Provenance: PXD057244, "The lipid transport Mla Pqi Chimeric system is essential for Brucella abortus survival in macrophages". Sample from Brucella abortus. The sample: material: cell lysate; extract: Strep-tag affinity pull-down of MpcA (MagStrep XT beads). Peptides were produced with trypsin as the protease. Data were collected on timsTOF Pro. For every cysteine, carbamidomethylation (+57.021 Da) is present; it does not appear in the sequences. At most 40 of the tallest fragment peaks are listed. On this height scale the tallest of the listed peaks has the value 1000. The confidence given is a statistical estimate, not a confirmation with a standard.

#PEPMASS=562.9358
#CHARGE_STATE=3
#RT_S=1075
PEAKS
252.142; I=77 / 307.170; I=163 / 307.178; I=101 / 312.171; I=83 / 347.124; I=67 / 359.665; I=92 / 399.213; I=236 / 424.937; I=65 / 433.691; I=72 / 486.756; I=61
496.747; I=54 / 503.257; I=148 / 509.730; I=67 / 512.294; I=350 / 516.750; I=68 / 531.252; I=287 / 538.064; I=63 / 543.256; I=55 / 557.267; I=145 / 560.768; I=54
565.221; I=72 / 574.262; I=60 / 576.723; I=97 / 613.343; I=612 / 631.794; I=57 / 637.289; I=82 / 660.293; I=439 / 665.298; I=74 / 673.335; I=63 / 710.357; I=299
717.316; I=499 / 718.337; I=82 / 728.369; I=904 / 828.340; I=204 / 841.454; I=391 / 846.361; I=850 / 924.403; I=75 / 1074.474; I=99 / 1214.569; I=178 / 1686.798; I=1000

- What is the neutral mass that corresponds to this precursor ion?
  1685.786 Da, where the mass equals 3 times (m/z − 1.00728).

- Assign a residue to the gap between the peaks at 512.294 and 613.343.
  The interval measures 101.049 and matches threonine (T), residue mass 101.048.

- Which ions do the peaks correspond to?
  399.213: y3
512.294: y4
613.343: y5
307.178: y5^2
728.369: y6
841.454: y7
531.252: b5
660.293: b6
717.316: b7
846.361: b8
1074.474: b10
710.357: y6-H2O
828.340: b8-H2O
503.257: a5
557.267: precursor-NH3^3
1686.798: precursor

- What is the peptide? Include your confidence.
  RADSTEGEIDTLSHR [90%]

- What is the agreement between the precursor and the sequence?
  Taking 562.9396 as the calculated m/z, the error equals -6.7 ppm.

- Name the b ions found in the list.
  b5, b6, b7, b8 and b10.

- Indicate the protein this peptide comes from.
  ATP-dependent helicase (BruAb1_1754, Q57BB2), residues 417 to 431.

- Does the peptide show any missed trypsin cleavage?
  Missed cleavages: 1; C-terminal to R1.